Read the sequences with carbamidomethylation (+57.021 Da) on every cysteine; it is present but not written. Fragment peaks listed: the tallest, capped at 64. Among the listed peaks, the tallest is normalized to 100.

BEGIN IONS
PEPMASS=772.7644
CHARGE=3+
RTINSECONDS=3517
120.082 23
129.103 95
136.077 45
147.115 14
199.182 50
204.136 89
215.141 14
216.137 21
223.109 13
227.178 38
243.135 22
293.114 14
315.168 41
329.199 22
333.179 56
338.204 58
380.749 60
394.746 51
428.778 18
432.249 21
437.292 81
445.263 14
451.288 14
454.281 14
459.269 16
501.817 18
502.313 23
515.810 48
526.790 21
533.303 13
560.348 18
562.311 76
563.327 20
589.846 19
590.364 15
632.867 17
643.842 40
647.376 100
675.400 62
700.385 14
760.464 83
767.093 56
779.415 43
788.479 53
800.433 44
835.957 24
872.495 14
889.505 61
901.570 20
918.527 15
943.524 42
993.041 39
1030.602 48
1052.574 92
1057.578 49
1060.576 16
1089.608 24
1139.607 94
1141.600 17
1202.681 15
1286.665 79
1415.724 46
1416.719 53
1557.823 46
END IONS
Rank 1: RGYGKLLIEFSYELSKVEGK
Conf.: 0.99
Lower-ranked matches: -
Chemical formula: C107H170N26O31
Calculated mass: 2315.2525 Da
Explained intensity: 71%
Source protein: Histone acetyltransferase KAT5 (KAT5, Q92993)
Residues: 379-398
Protein's organism: Homo sapiens
Peak identities:
m/z 147.115: y1
m/z 204.136: y2
m/z 333.179: y3
m/z 432.249: y4
m/z 560.348: y5
m/z 647.376: y6
m/z 760.464: y7
m/z 889.505: y8
m/z 445.263: y8^2
m/z 1052.574: y9
m/z 526.790: y9^2
m/z 1139.607: y10
m/z 1286.665: y11
m/z 643.842: y11^2
m/z 1415.724: y12
m/z 562.311: b5
m/z 675.400: b6
m/z 338.204: b6^2
m/z 788.479: b7
m/z 394.746: b7^2
m/z 901.570: b8
m/z 451.288: b8^2
m/z 1030.602: b9
m/z 515.810: b9^2
m/z 632.867: b11^2
m/z 129.103: y1-18
m/z 315.168: y3-18
m/z 329.199: b6-18^2
m/z 767.093: prec-17^3
m/z 199.182: int LL-28
m/z 215.141: int IE-28
m/z 216.137: int SK
m/z 227.178: int LL
m/z 243.135: int IE
m/z 293.114: int YE
m/z 120.082: Imm-F
m/z 136.077: Imm-Y
m/z 1416.719: y12+i

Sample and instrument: Organism of origin: Homo sapiens. Cleavage enzyme: trypsin. Tandem mass spectra were obtained by HCD.